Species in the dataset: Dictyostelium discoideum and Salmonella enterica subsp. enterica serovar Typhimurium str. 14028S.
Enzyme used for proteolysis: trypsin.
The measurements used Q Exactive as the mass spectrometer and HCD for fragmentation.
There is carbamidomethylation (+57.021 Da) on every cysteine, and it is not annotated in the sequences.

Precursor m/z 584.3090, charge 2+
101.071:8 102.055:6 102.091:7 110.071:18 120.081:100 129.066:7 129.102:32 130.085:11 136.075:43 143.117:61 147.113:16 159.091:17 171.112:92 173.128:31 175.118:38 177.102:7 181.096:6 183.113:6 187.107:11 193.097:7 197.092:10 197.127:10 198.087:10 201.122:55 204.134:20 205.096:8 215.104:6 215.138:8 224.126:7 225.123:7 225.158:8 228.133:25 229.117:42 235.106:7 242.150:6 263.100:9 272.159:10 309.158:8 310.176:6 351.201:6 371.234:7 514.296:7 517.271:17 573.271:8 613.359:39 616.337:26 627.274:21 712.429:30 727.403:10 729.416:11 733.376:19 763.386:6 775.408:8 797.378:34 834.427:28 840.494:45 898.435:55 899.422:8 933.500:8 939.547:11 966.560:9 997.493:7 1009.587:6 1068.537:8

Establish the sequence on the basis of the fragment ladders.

Converting the precursor at m/z 584.3090 (2+) to neutral mass gives 1166.603 Da.

y ladder as read from the C-terminus, with water plus a proton (19.018) as the base:
y1 147.113: +128.095 = K
y2 204.134: +57.021 = G
y3 351.201: +147.067 = F
y5 627.274: +276.073 = perhaps E + M(+15.99) (order unknown)
y7 797.378: +170.104 = perhaps A + V, or G + L/I (order unknown)
y8 898.435: +101.057 = T
y9 997.493: +99.058 = V
y10 1068.537: +71.044 = A
MH+ minus the last y ion: 99.07 = V

b ladder as read from the N-terminus, with a proton (1.007) as the base:
b2 171.112: +170.105 = perhaps A + V, or G + L/I (order unknown)
b4 371.234: +200.122 = perhaps L/I + S, or T + V (order unknown)

What the steps support is VAVT[170.104 Da][276.073 Da]FGK; they leave the rest open.

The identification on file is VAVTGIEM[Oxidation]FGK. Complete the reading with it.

GI weighs 170.106, for the gap of 170.104.
EM[Oxidation] weighs 276.078, for the gap of 276.073.
Its calculated mass is 1166.601 Da, and the precursor gives 1166.603.

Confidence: firm
Annotated peaks: y1 = 147.113, y2 = 204.134, y3 = 351.201, y5 = 627.274, y7 = 797.378, y8 = 898.435, y9 = 997.493, y10 = 1068.537, b2 = 171.112, b4 = 371.234, y1-H2O = 129.102, y1-NH3 = 130.085, y2-NH3 = 187.107, y8-CH4SO = 834.427, y9-CH4SO = 933.500, a2 = 143.117, int AVT = 272.159, E immonium = 102.055, F immonium = 120.081